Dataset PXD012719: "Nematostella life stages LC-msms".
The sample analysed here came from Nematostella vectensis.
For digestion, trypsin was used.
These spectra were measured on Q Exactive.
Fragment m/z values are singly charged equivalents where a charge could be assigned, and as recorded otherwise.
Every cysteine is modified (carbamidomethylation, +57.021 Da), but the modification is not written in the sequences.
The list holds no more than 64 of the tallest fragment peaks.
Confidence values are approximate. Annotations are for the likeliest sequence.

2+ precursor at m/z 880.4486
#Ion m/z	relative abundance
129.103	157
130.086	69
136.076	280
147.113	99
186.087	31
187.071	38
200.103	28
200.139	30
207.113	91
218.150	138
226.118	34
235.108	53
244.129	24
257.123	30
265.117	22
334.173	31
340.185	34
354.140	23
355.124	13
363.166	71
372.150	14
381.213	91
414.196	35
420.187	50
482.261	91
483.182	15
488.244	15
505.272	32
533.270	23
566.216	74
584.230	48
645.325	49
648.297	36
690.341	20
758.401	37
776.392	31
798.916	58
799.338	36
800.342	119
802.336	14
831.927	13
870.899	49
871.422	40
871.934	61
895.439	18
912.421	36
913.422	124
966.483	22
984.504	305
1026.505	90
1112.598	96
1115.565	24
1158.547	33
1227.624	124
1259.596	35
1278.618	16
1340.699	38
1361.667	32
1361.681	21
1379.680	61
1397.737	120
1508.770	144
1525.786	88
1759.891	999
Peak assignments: 147.11 (y1), 218.15 (y2), 381.21 (y3), 482.26 (y4), 645.33 (y5), 758.40 (y6), 984.50 (y8), 1112.60 (y9), 1227.62 (y10), 1340.70 (y11), 1397.74 (y12), 1525.79 (y13), 798.92 (y14^2), 235.11 (b2), 363.17 (b3), 420.19 (b4), 533.27 (b5), 648.30 (b6), 776.39 (b7), 1115.57 (b10), 1379.68 (b12), 690.34 (b12^2), 129.10 (y1-H2O), 130.09 (y1-NH3), 200.14 (y2-H2O), 966.48 (y8-H2O), 1508.77 (y13-NH3), 1361.67 (b12-H2O), 207.11 (a2), 505.27 (a5), 871.93 (p-NH3^2), 1759.89 (p), 186.09 (QG internal), 200.10 (AQ internal), 244.13 (DK internal), 257.12 (AQG internal), 265.12 (YT internal), 340.19 (PEL internal), 414.20 (QGLD internal), 136.08 (imm Y)
Best match: YAQGLDKPELYTYAK - 99%
Modifications: none | Formula: C82H122N18O25 | Monoisotopic mass: 1758.8829 Da | Precursor mass error: -0.1 ppm | Intensity explained: 80% | Cleavages seen: 13 of 14 | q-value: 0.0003 | Source protein: pyridoxal 5'-phosphate synthase (glutamine hydrolyzing) (NEMVEDRAFT_v1g194582, A7SXL5) | Species: Nematostella vectensis | Measured neutral mass: 1758.883 Da | Order not shown by the fragments: P8-E9